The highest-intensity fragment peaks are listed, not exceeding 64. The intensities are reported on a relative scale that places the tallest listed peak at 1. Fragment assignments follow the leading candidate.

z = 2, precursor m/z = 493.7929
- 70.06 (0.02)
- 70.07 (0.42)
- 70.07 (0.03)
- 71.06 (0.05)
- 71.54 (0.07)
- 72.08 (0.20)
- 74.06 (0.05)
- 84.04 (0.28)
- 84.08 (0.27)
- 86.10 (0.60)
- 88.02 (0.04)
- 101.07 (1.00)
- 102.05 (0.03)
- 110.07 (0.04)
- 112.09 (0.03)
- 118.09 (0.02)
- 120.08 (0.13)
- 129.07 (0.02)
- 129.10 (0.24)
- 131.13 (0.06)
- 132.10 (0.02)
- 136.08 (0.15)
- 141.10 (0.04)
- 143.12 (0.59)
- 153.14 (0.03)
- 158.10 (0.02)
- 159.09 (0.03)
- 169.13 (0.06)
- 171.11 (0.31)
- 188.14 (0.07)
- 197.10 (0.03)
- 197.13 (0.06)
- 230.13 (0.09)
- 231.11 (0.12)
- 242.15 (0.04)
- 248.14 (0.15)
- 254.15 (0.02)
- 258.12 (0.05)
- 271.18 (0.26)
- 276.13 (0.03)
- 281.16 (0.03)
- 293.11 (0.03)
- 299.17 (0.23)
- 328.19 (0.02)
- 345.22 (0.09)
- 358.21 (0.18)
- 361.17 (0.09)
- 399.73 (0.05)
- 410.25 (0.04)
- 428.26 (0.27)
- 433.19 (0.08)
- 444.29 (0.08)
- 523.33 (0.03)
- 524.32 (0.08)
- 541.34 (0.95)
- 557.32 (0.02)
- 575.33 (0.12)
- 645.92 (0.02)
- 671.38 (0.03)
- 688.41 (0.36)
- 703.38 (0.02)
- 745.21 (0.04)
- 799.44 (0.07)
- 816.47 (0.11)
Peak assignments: 132.10 y1 +I, 345.22 y3 +GR, 444.29 y4 +V, 541.34 y5 +P, 271.18 y5^2, 688.41 y6 +F, 816.47 y7 +Q, 171.11 b2 +GL, 299.17 b3 +Q, 328.19 y3-NH3, 524.32 y5-NH3, 671.38 y6-NH3, 799.44 y7-NH3, 281.16 b3-H2O, 143.12 a2, 169.13 int(PV-CO), 197.13 int(PV), 242.15 int(LQ), 248.14 int(QF-CO), 254.15 int(PVG), 276.13 int(QF), 410.25 int(PVGR), 70.07 immonium P, 72.08 immonium V, 84.04 immonium Q-NH3, 86.10 immonium L/I, 101.07 immonium Q, 112.09 immonium R-NH3, 120.08 immonium F
First choice: GLQFPVGRI (99%)
Theoretical neutral mass: 985.5709 Da; Precursor error: +0.4 ppm; Backbone bonds with an ion: 6 of 8; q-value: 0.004

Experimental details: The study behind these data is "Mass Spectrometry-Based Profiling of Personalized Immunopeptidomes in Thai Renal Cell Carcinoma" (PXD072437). The sample was sourced from Homo sapiens. Immunopeptidomes of renal cell carcinoma tumours from 13 patients were profiled to find tumour-specific HLA class I ligands and neoantigens. Patient exome sequencing gave personalised protein databases. Peptides were identified by database search and de novo sequencing, and each tumour's peptides were fractionated and run as a fraction series. The sample: material: kidney tumour tissue; clinical group: renal cell carcinoma; extract: HLA class I immunopeptides (W6/32 immunoprecipitation); fraction: 7. Digestion enzyme: none used. Mass spectrometer: Q Exactive HF.